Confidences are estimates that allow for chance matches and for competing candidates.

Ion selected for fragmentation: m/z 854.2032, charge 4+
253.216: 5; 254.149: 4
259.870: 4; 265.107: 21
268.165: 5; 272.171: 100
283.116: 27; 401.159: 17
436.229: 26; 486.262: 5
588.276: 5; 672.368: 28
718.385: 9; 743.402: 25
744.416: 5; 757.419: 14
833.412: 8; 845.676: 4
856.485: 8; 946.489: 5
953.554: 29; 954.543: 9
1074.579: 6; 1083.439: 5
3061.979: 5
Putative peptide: LGPLTFQPVPFSQQGNPIMSTVAFLASVVDPR, probability 0.90
Mods: none
Theoretical neutral mass: 3412.7853 Da
Mass error: -0.5 ppm
Explained intensity: 59%
Bond coverage: 9 of 31
Residues the ladder does not order: L1-P3, L4-Q7, P8-V9, P10-V22, A23-F24, S27-V28, V29-D30, P31-R32
Peak labels:
272.171: y(2)
486.262: y(4)
672.368: y(6)
743.402: y(7)
856.485: y(8)
1074.579: y(10)
268.165: b(3)
757.419: b(7)
953.554: b(9)
588.276: PFSQQ internal

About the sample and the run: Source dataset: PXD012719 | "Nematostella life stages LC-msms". Biological source: Nematostella vectensis. Enzyme: trypsin. Run on Q Exactive, fragmented with HCD.